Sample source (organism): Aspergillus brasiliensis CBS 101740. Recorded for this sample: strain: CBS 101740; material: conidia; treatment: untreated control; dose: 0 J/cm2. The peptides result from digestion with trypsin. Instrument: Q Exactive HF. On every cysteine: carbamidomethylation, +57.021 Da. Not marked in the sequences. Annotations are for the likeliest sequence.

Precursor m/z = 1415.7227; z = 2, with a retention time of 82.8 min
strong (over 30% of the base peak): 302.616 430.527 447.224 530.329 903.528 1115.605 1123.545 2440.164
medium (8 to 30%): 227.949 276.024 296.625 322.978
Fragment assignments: 447.224 is int FDLA, 530.329 is y5, 903.528 is y8, 1115.605 is y10
Proposed sequence: FFDLAPYKTFEEINPDPYIAAQLK
Posterior probability: 0.60
Other possibilities: none found
Precursor neutral mass: 2829.431 Da